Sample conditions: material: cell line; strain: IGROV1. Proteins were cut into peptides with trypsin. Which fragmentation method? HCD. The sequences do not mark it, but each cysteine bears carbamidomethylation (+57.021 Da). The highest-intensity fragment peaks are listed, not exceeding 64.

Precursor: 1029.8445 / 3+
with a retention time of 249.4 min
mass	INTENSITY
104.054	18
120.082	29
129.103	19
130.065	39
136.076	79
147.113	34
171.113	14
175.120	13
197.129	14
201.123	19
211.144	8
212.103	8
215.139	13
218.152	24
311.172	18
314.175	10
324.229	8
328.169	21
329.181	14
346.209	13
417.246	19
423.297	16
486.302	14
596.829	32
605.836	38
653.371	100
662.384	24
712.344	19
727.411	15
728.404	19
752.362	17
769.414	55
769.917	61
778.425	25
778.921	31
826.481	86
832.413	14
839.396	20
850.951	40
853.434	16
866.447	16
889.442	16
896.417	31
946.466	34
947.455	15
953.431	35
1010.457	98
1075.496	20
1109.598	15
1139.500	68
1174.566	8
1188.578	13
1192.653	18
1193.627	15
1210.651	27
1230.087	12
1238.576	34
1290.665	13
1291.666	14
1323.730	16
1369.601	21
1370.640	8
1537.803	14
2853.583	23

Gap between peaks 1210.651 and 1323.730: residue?
A gap of 113.079 fits leucine or isoleucine (L/I), residue mass 113.084.

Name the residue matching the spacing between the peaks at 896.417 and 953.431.
The two peaks differ by 57.014; this matches glycine (G), residue mass 57.021.

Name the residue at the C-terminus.
It is lysine (K).

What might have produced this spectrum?
VPLIGFAGAPWTLMTYMVEGGGSSTM(+15.99)AQAK, 99%

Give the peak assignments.
104.054,immonium M
120.082,immonium F
129.103,y1-H2O
136.076,immonium Y
147.113,y1
171.113,internal-IG
197.129,b2
201.123,y2-NH3
211.144,internal-PL
215.139,internal-TL
218.152,y2
324.229,internal-PLI
329.181,y3-NH3
346.209,y3
417.246,y4
423.297,b4
752.362,y7
826.481,b9
832.413,y9-CH4SO
839.396,y8
889.442,y10-CH4SO
896.417,y9
946.466,y11-CH4SO
953.431,y10
1010.457,y11
1075.496,y12-CH4SO
1139.500,y12
1174.566,y13-CH4SO
1192.653,b12-H2O
1210.651,b12
1238.576,y13
1323.730,b13
1369.601,y14

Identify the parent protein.
Uroporphyrinogen decarboxylase (UROD, P06132), residues 149 to 178.

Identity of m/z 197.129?
m/z 197.129 corresponds to b2, i.e. the first 2 residues (VP), charge 1+.

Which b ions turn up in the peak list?
b2, b4, b9, b12 and b13.

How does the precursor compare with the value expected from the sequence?
Theoretical m/z 1029.8378; mass error +6.5 ppm.